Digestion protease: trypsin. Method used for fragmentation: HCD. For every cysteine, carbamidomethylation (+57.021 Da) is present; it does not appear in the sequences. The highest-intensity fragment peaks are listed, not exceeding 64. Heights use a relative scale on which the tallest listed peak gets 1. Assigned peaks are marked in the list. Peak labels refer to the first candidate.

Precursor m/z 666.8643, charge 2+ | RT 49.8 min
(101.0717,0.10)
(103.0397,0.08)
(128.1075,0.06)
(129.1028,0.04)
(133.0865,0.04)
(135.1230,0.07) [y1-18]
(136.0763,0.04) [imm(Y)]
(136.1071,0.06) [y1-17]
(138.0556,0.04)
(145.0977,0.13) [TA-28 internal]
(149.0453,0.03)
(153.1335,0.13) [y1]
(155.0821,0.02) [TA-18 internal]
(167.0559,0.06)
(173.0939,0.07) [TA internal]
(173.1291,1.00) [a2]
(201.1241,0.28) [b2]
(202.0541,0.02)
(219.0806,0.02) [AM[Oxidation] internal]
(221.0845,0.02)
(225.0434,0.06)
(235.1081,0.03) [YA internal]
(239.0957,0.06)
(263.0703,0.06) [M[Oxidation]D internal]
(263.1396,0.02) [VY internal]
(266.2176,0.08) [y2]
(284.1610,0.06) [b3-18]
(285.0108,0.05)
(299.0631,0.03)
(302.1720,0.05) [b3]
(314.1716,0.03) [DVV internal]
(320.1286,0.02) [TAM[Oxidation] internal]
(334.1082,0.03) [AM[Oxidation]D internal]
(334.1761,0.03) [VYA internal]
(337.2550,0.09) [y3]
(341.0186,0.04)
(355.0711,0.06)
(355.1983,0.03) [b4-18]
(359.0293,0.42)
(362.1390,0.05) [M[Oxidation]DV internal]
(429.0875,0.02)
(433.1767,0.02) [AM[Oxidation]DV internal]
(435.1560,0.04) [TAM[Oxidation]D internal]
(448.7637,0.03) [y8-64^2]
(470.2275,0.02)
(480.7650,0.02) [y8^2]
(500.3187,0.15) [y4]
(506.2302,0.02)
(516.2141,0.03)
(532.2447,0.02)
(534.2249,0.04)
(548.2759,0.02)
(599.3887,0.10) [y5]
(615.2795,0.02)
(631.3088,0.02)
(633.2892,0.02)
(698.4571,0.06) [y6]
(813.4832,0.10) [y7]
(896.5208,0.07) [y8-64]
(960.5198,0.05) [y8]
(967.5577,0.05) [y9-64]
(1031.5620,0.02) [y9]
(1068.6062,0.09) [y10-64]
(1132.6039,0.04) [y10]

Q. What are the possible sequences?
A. TVTAM[Oxidation]DVVYALK[Label:13C(6)] [99%]

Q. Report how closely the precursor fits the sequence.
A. From the calculated m/z, 666.8624, an error of +2.9 ppm follows.

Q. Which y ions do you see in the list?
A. y1, y2, y3, y4, y5, y6, y7, y8, y9 and y10.

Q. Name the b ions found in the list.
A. b2 and b3.